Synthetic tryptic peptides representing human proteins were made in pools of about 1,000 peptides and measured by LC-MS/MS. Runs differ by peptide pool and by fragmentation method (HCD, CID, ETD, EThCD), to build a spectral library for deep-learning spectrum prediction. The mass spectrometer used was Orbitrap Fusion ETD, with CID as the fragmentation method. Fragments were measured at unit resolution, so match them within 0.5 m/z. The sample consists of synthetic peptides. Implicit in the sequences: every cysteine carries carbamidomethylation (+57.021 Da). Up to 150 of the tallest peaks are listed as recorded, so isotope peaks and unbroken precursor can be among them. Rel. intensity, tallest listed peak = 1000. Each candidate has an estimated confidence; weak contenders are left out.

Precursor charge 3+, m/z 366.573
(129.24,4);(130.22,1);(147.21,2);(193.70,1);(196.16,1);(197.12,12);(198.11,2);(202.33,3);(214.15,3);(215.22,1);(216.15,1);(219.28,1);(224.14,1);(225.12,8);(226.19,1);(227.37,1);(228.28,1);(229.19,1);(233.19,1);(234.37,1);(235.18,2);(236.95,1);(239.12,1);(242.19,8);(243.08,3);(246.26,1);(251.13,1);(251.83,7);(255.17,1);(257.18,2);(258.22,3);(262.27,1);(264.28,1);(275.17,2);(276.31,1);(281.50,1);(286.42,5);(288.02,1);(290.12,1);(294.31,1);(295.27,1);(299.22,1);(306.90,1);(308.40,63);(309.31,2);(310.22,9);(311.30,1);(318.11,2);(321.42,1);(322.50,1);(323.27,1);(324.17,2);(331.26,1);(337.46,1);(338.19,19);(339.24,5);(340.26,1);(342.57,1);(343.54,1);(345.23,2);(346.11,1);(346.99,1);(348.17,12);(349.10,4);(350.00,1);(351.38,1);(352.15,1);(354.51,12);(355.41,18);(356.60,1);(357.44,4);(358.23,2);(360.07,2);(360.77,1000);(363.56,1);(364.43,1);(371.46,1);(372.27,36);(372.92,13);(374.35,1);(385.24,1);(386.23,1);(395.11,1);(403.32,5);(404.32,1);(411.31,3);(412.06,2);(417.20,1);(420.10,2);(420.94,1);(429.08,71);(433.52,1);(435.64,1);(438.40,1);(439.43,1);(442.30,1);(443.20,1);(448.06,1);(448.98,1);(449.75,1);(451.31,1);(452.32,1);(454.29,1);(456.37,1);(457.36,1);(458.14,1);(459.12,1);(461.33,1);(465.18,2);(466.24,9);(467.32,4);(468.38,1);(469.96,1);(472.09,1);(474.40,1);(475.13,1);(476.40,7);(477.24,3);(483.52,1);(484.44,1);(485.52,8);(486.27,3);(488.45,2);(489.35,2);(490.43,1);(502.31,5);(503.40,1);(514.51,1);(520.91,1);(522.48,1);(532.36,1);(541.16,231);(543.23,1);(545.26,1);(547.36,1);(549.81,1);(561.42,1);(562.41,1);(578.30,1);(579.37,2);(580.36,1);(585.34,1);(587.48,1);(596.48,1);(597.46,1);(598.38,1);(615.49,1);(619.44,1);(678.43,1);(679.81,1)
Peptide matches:
- QLLQIVKQK: 0.90
Modifications: none; Formula: C50H92N14O13; Matched intensity: 69%; Bond coverage: 3 of 8; Measured neutral mass: 1096.697 Da
Peaks accounted for:
308.40 y5(2+)
372.27 y6(2+)
429.08 y7(2+)
360.77 precursor-H2O(3+)